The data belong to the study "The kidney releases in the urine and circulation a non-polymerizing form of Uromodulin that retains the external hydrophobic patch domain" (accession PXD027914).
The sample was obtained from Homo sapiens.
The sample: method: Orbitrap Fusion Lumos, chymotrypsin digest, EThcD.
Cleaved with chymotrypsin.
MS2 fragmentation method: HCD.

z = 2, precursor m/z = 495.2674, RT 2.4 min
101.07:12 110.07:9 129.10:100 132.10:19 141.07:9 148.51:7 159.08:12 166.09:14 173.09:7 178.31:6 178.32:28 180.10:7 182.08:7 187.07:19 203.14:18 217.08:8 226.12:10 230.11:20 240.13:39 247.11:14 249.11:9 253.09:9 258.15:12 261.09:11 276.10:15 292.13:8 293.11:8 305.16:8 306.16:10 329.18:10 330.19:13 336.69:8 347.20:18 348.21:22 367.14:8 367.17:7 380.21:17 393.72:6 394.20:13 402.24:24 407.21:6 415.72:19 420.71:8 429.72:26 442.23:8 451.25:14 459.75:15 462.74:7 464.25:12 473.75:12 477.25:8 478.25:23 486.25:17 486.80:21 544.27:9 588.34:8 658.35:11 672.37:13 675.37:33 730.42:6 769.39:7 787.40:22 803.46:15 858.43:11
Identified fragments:
y1 132.10
y2 203.14
y5 588.34
y6 675.37
y7 803.46
y7 2+ 402.24
y8 2+ 459.75
b2 187.07
b6 658.35
b7 787.40
b7 2+ 394.20
b8 858.43
b8 2+ 429.72
y4-H2O 442.23
y6-H2O 2+ 329.18
y7-NH3 2+ 393.72
b7-H2O 769.39
b8-H2O 2+ 420.71
a2 159.08
Imm-Q 101.07
Best candidate: ADKSKQEAL (99%)
Mass error: +1.3 ppm; Matched intensity: 32%; Cleavages seen: 7 of 8; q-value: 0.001; From protein: F-actin-capping protein subunit beta (CAPZB, P47756); Protein positions: 250-258; Taxon: Homo sapiens; Order not fixed by the main ion series: K5-Q6